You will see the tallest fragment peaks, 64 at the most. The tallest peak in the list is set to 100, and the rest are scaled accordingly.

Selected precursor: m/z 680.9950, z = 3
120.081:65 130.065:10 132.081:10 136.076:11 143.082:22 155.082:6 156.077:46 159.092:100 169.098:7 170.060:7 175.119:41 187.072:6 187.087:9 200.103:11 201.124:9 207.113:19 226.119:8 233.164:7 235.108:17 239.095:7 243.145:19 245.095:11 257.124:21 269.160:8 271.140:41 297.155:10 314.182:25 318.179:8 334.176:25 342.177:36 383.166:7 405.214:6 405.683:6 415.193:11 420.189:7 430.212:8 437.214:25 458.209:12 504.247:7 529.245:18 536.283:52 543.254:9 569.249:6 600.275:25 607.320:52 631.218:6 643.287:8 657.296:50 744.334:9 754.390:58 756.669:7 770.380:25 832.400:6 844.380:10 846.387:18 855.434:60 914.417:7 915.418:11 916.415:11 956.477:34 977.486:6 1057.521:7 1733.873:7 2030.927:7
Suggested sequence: AAAGAPM[Oxidation]GGVANTTTFAVFDR
Estimated confidence: 90%
Lower-ranked matches: nothing close
Molecular formula: C88H137N25O29S | Precursor error: -5.0 ppm | Share of listed intensity explained: 52% | Bonds covered: 12 of 20 | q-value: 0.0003 | Observed mass: 2039.963 Da | Residues the ladder does not order: A3-G4, P6-G8, G9-N12, F19-D20
Assignments: imm(F) at 120.081, b2 at 143.082, internal AP at 169.098, y1 at 175.119, internal AAG at 200.103, internal GAP at 226.119, a4 at 243.145, internal PM[Oxidation] at 245.095, b4 at 271.140, internal AGAP at 297.155, a5 at 314.182, internal FAV at 318.179, b5 at 342.177, y3-NH3 at 420.189, y3 at 437.214, internal PM[Oxidation]GGV at 458.209, internal PM[Oxidation]GGVA at 529.245, y4 at 536.283, y5 at 607.320, b8 at 643.287, y6 at 754.390, y7 at 855.434, y8 at 956.477, y9 at 1057.521

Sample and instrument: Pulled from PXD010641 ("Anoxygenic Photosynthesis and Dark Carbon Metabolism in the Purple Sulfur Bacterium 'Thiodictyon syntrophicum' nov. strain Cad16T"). The sample comes from Candidatus Thiodictyon syntrophicum str. Cad16. Experimental condition: strain: Cad16T; genome: GCA_002813775.1; material: cells from in situ dialysis bag culture; medium: autotrophic Pfennig's medium II; setting: Lake Cadagno chemocline, in situ. The proteins were cleaved with trypsin. Mass spectrometer: Q Exactive. Fragmentation method: HCD.